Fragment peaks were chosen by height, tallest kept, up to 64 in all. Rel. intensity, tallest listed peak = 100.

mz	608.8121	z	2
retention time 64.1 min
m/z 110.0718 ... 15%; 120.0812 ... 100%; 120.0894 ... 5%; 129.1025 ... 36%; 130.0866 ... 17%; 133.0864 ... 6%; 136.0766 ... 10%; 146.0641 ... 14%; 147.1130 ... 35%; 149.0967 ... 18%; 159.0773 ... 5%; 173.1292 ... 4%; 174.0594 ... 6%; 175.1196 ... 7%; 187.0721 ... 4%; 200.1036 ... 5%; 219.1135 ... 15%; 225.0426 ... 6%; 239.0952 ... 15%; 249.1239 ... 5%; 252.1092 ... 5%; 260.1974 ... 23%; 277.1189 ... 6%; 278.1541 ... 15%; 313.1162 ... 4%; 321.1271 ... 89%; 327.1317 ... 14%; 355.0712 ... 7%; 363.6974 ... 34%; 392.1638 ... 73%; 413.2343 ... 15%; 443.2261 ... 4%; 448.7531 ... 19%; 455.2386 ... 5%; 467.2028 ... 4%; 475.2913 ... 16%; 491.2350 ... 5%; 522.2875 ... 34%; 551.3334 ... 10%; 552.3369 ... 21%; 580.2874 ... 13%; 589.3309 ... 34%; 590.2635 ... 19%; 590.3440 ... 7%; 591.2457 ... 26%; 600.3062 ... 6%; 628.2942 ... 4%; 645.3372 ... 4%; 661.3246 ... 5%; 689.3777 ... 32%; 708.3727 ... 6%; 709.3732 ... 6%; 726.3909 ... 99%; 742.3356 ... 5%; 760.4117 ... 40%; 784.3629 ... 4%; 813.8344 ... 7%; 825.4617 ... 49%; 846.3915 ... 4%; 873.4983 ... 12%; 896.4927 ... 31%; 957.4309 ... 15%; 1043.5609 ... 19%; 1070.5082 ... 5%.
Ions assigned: y1+ at 147.1130; y2+ at 260.1974; y4+ at 475.2913; y5+ at 589.3309; y6+ at 726.3909; y6++ at 363.6974; y7+ at 825.4617; y7++ at 413.2343; y8+ at 896.4927; y8++ at 448.7531; y9+ at 1043.5609; y9++ at 522.2875; b1+ at 174.0594; b2+ at 321.1271; b3+ at 392.1638; b4+ at 491.2350; b5+ at 628.2942; b6+ at 742.3356; b8+ at 957.4309; b9+ at 1070.5082; y1-H2O+ at 129.1025; y1-NH3+ at 130.0866; y6-H2O+ at 708.3727; y6-NH3+ at 709.3732; a1+ at 146.0641; precursor-NH3++ at 600.3062; int FA at 219.1135; int HN at 252.1092; int NSQL at 443.2261; int FAVH at 455.2386; int HNSQ at 467.2028; immonium H at 110.0718; immonium F at 120.0812
Candidates, best first: {"[+42.0106]-MFAVHNSQLK": 0.99}
Modifications: acetylation on the N-terminus; Molecular formula: C54H85N15O15S; Theoretical neutral mass: 1215.6070 Da; Backbone bonds with an ion: 8 of 9; Taxon: Homo sapiens; Measured neutral mass: 1215.610 Da

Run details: Taxon: Homo sapiens. Acquired with HCD fragmentation.